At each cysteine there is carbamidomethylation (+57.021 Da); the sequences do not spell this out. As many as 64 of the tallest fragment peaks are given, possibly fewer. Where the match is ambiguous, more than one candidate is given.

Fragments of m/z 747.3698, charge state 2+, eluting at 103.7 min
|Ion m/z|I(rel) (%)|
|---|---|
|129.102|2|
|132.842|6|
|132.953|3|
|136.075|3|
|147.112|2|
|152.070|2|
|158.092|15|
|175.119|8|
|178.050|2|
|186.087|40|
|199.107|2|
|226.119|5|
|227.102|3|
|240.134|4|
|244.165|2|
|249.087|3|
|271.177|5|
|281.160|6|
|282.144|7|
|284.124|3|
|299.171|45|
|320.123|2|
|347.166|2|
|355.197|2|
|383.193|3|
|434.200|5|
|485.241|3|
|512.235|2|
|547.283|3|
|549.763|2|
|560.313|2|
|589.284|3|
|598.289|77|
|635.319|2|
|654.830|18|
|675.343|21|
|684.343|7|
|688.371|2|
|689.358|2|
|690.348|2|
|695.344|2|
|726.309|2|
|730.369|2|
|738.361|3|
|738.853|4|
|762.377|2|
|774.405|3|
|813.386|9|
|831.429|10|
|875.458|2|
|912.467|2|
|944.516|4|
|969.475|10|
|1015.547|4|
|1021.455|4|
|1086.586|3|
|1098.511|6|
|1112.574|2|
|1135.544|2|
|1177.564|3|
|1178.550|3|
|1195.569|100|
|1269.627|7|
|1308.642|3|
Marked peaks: {"y1 +R": 175.119, "y3 +GD": 347.166, "y4 +S": 434.200, "y5 +L": 547.283, "y6 +H": 684.343, "y7 +E": 813.386, "y9 +GV": 969.475, "y9 2+": 485.241, "y10 +E": 1098.511, "y10 2+": 549.763, "y11 +P": 1195.569, "y11 2+": 598.289, "y12 +L": 1308.642, "y12 2+": 654.830, "y13 2+ +A": 690.348, "b2 +NA": 186.087, "b3 +L": 299.171, "y11-H2O": 1177.564, "y11-NH3": 1178.550, "y11-H2O 2+": 589.284, "b3-H2O": 281.160, "b3-NH3": 282.144, "a2": 158.092, "a3": 271.177, "precursor-H2O 2+": 738.361, "precursor-NH3 2+": 738.853, "int. PE-CO": 199.107, "int. PE": 227.102, "int. PEG": 284.124, "int. PEGV": 383.193, "int. PEGVE": 512.235}
Shortlist:
1. NALPEGVEHLSGDR (prob. 99%)
Elemental formula: C62H100N20O23
Mass error: -1.3 ppm
Matched intensity: 77%
Backbone bonds with an ion: 11 of 13
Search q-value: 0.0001
Measured neutral mass: 1492.725 Da

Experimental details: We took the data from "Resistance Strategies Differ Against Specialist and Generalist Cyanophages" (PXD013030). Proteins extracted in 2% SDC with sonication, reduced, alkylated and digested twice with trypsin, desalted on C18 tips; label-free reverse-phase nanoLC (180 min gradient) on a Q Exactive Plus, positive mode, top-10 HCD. Sample details: organism: Synechococcus; treatment: uninfected. Proteins were digested with trypsin. Method used for fragmentation: HCD.